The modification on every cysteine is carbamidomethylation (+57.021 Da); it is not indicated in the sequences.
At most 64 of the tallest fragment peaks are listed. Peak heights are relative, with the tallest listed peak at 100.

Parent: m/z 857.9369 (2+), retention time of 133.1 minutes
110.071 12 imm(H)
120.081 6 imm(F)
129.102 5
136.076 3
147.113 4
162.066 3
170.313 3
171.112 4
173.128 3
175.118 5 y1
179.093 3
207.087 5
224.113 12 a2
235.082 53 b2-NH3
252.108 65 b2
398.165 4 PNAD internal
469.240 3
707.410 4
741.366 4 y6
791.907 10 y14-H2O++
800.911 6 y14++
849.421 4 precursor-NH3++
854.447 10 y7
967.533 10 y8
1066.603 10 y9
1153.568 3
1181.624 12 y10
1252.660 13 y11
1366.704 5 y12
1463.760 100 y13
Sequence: NHPNADVLLNFASFR [very high]
Formula: C77H115N23O22; Mass error: +0.3 ppm; Explained intensity: 89%; Bond coverage: 10 of 14; Protein: ATP-citrate synthase (ATP-citrate (Pro-S-)-lyase) (NAMH_0714, B9L917); Residues: 75-89; Residues the ladder does not order: N10-F14

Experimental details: Taxonomy: Nautilia sp. PV-1. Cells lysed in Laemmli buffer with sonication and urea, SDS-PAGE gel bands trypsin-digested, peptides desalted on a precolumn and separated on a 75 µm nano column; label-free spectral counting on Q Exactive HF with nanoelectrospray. Protein cleavage by trypsin. Measurements were performed with Q Exactive HF as the instrument.